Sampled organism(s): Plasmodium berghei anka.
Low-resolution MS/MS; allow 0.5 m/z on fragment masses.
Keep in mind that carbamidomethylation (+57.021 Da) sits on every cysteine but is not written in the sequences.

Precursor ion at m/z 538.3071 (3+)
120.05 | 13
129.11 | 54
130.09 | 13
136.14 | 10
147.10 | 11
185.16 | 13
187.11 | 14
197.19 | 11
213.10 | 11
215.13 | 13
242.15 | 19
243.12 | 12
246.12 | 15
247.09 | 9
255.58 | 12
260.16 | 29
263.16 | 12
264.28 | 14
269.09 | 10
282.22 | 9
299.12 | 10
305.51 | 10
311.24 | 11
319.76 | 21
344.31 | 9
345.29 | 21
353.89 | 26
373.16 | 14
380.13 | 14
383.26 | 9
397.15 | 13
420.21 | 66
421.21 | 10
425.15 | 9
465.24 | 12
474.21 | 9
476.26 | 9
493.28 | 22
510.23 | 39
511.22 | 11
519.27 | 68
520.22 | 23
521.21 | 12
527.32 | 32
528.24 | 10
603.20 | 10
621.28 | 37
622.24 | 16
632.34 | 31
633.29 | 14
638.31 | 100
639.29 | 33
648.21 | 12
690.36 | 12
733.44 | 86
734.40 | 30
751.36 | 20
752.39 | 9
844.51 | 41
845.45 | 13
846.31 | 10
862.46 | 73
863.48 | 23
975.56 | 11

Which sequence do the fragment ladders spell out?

The precursor m/z of 538.3071 at charge 3+ translates to a neutral mass of 1611.899 Da.

The y ions, taken from the C-terminus, build up from water plus a proton (19.018):
y1 147.10: +128.08 = K/Q
y2 260.16: +113.06 = L/I
y3 420.21: +160.05 = C(+57.02)
y4 519.27: +99.06 = V
y5 632.34: +113.07 = L/I
y6 733.44: +101.10 = T
y7 862.46: +129.02 = E
y8 975.56: +113.10 = L/I
Delta mass, final y ion to intact peptide (MH+): 637.35 = a stretch that the mass alone does not identify

b ladder (N-terminus first), start = proton (1.007):
b2 242.15: +241.14 = a gap (could be K/Q + L/I, in either order)
b3 299.12: +56.97 = G
b5 510.23: +211.11 = a gap (could be N + P, in either order)
b6 638.31: +128.08 = K/Q
b7 751.36: +113.05 = L/I

The steps fix [241.14 Da]G[211.11 Da](K/Q)LETLVCL(K/Q), where a mass stands for residues that they leave open. Leu and Ile weigh the same, so both are written L.

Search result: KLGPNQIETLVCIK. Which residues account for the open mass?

Gap 241.14 -> KL (241.179)
Gap 211.11 -> PN (211.096)
Its calculated mass is 1611.902 Da, and the precursor gives 1611.899.

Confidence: 99%
Peak assignments: 638.31 [b6] | 733.44 [y6] | 862.46 [y7] | 519.27 [y4] | 420.21 [y3] | 129.11 [y1-H2O] | 510.23 [b5] | 621.28 [b6-NH3] | 639.29 [b6+i] | 632.34 [y5] | 734.40 [y6+i] | 260.16 [y2] | 520.22 [y4+i] | 863.48 [y7+i] | 493.28 [b5-NH3] | 319.76 [b6^2] | 751.36 [b7] | 242.15 [b2] | 622.24 [b6-NH3+i] | 633.29 [y5+i] | 255.58 [b5^2] | 511.22 [b5+i] | 975.56 [y8] | 147.10 [y1] | 421.21 [y3+i] | 299.12 [b3] | 752.39 [b7+i]